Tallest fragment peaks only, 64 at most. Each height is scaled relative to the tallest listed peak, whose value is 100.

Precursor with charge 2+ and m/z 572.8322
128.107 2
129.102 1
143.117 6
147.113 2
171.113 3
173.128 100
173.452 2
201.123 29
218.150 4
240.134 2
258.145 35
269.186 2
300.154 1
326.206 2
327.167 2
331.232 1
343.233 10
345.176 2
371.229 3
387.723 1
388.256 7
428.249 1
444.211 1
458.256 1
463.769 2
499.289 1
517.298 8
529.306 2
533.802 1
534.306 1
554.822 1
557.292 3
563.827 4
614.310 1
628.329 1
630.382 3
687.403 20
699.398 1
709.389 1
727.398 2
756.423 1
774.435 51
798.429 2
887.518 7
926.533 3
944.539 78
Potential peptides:
* SIGLSGIEGLAK | 99%
Modifications: none; Formula: C50H89N13O17; Calculated mass: 1143.6499 Da; Precursor error: -0.1 ppm; Intensity explained: 93%; Bonds covered: 10 of 11; Measured neutral mass: 1143.650 Da
Fragment matches: 147.113: y1; 218.150: y2; 331.232: y3; 388.256: y4; 517.298: y5; 630.382: y6; 687.403: y7; 774.435: y8; 387.723: y8^2; 887.518: y9; 944.539: y10; 201.123: b2; 258.145: b3; 371.229: b4; 458.256: b5; 129.102: y1-H2O; 499.289: y5-H2O; 756.423: y8-H2O; 926.533: y10-H2O; 463.769: y10-H2O^2; 240.134: b3-H2O; 173.128: a2; 343.233: a4; 563.827: p-H2O^2; 143.117: internal-IG-CO; 171.113: internal-IG; 300.154: internal-GIE

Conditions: Sample details: material: cell lysate; treatment: vehicle (DMSO); time: 4 h. Proteolysis: trypsin. The mass spectrometer was Orbitrap Fusion.